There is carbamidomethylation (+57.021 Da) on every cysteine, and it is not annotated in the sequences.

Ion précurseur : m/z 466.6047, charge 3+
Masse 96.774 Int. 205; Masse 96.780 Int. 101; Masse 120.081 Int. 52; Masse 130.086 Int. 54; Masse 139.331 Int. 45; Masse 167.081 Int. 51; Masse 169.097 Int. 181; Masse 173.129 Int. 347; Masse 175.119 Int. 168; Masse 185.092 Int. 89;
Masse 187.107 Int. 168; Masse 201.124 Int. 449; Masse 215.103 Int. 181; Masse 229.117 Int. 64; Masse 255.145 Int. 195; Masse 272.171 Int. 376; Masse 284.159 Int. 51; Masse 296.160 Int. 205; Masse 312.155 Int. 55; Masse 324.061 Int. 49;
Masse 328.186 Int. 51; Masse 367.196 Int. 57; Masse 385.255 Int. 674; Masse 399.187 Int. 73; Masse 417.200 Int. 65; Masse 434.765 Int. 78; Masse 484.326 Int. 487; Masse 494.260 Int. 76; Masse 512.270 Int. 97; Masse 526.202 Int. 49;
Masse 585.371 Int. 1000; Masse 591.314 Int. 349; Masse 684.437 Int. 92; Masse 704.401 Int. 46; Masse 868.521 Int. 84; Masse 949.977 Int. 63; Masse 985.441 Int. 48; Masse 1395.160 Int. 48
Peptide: VDITTPSVTVIPR
Match confidence: high, 99%
Modified residues: none | Matched intensity: 72% | Source protein: Flagellar motor switch phosphatase FliY (fliY, P24073) | Location: 64-76 | Taxon: Bacillus subtilis | Order taken from the database: V1-D2, P6-S7
Assigned peaks:
Masse 96.774 Int. 205 = ?; Masse 96.780 Int. 101 = ?; Masse 120.081 Int. 52 = ?; Masse 130.086 Int. 54 = ?; Masse 139.331 Int. 45 = ?; Masse 167.081 Int. 51 = int. PS-H2O; Masse 169.097 Int. 181 = ?; Masse 173.129 Int. 347 = int. VT-CO; Masse 175.119 Int. 168 = y1; Masse 185.092 Int. 89 = int. PS;
Masse 187.107 Int. 168 = a2; Masse 201.124 Int. 449 = int. VT; Masse 215.103 Int. 181 = b2; Masse 229.117 Int. 64 = int. DI; Masse 255.145 Int. 195 = y2-NH3; Masse 272.171 Int. 376 = y2; Masse 284.159 Int. 51 = int. PSV; Masse 296.160 Int. 205 = ?; Masse 312.155 Int. 55 = ?; Masse 324.061 Int. 49 = ?;
Masse 328.186 Int. 51 = b3; Masse 367.196 Int. 57 = ?; Masse 385.255 Int. 674 = y3; Masse 399.187 Int. 73 = ?; Masse 417.200 Int. 65 = ?; Masse 434.765 Int. 78 = y8²⁺; Masse 484.326 Int. 487 = y4; Masse 494.260 Int. 76 = ?; Masse 512.270 Int. 97 = b5-H2O; Masse 526.202 Int. 49 = ?;
Masse 585.371 Int. 1000 = y5; Masse 591.314 Int. 349 = ?; Masse 684.437 Int. 92 = y6; Masse 704.401 Int. 46 = ?; Masse 868.521 Int. 84 = y8; Masse 949.977 Int. 63 = ?; Masse 985.441 Int. 48 = ?; Masse 1395.160 Int. 48 = ?

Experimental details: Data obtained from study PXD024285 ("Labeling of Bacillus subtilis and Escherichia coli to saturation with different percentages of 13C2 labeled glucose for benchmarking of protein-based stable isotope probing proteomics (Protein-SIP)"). The study's record names Escherichia coli and Bacillus subtilis subsp. subtilis 6051-HGW. The sample: strain: ATCC 6051; material: cells; medium: Bacillus minimal medium with glucose; treatment: glucose-2-13C labeling; dose: 0% 13C2 glucose (natural abundance). Proteins were subjected to digestion with trypsin. Mass spectrometer Q Exactive Plus, fragmentation HCD.